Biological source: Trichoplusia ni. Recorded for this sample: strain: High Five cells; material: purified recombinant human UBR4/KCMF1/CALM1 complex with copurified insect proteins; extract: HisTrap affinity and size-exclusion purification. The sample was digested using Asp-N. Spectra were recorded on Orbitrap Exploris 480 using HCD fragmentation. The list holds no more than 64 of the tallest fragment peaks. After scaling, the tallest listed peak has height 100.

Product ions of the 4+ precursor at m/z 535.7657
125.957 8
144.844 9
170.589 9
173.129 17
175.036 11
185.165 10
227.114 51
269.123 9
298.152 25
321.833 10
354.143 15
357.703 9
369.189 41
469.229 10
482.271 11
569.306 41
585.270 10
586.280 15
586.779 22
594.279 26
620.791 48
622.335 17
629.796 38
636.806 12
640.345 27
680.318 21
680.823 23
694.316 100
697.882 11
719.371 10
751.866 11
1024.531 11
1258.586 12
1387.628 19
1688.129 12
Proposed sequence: DTHEQVRAYSAELASLAAHA
Certainty: confident, 99%
Runners-up: none
Formula: C91H142N28O32; Theoretical neutral mass: 2139.0345 Da; Error: -0.4 ppm; Backbone bonds with an ion: 11 of 19; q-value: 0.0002; From protein: Spectrin beta chain, non-erythrocytic 1 isoform X1 (LOC113507246, A0A7E5WZP3); Species: Trichoplusia ni; Precursor neutral mass: 2139.034 Da
Ion assignments:
* 227.114 = y2
* 298.152 = y3
* 369.189 = y4
* 482.271 = y5
* 569.306 = y6
* 640.345 = y7
* 354.143 = b3
* 469.229 = b8++
* 594.279 = b10++
* 1258.586 = b11
* 629.796 = b11++
* 1387.628 = b12
* 694.316 = b12++
* 622.335 = y7-H2O
* 585.270 = b10-H2O++
* 620.791 = b11-H2O++